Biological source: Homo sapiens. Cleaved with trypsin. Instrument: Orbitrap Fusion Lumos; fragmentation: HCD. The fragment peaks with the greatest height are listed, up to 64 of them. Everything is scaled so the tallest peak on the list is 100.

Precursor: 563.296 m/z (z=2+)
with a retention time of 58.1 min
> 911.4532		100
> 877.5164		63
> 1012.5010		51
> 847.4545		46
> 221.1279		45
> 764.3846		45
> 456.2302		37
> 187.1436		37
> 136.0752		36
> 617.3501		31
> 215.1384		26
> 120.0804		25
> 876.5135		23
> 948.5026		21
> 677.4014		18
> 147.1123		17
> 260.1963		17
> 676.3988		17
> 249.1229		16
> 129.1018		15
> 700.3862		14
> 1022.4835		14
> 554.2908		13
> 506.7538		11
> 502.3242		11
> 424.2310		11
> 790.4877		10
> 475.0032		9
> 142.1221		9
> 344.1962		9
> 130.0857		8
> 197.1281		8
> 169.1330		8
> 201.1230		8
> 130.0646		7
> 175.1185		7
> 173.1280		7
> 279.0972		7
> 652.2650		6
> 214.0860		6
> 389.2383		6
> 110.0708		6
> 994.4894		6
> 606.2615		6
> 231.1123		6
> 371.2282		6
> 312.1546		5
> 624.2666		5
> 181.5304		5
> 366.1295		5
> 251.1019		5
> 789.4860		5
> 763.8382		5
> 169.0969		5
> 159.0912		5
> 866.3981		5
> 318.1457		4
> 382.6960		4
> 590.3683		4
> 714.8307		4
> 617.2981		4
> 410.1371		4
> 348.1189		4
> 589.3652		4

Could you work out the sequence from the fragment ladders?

Since the precursor at m/z 563.296 has charge 2+, its neutral mass is 1124.577 Da.

Starting from water plus a proton (19.018), the y series reads from the C-terminus:
y1 147.1123: +128.0945 = K
y2 260.1963: +113.0840 = L/I
y3 389.2383: +129.0420 = E
y4 502.3242: +113.0859 = L/I
y5 617.3501: +115.0259 = D
y6 764.3846: +147.0345 = M(+15.99)
y7 911.4532: +147.0686 = F
y8 1012.5010: +101.0478 = T
From the last y ion to the intact peptide (MH+): 113.08 = L/I

The b series goes from the N-terminus, and its starting value is a proton (1.007):
b2 215.1384: +214.1311 = a gap that may be L/I + T (this step gives no order)
b? 624.2666: +409.1282 = a gap that this step does not resolve
b? 866.3981: +242.1315 = a gap that may be E + L/I, or K + N (this step gives no order)
Last b ion to MH+ minus water: 241.18 = a gap that may be K + L/I (this step gives no order)

The match is the peptide LTFM[Oxidation]DLELK. Its calculated mass is 1124.579 Da. These steps cannot tell L from I.

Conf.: 0.99
Labelled peaks: y1 (147.1123), y2 (260.1963), y3 (389.2383), y4 (502.3242), y5 (617.3501), y6 (764.3846), y6++ (382.6960), y7 (911.4532), y7++ (456.2302), y8 (1012.5010), y8++ (506.7538), b2 (215.1384), b5 (624.2666), b7 (866.3981), y1-H2O (129.1018), y1-NH3 (130.0857), y3-H2O (371.2282), y6-CH4SO (700.3862), y7-CH4SO (847.4545), y7-CH4SO++ (424.2310), y8-CH4SO (948.5026), y8-H2O (994.4894), b2-H2O (197.1281), b3-H2O (344.1962), b5-H2O (606.2615), a2 (187.1436), prec-H2O++ (554.2908), FM[Oxidation]D internal (410.1371), imm. F (120.0804)
Further peaks fit a co-eluting peptide: TFSLSSTLLR (2+, m/z 562.82): y1 (175.1185), b2 (249.1229), y5 (589.3652), y6 (676.3988), y7 (789.4860), y8 (876.5135)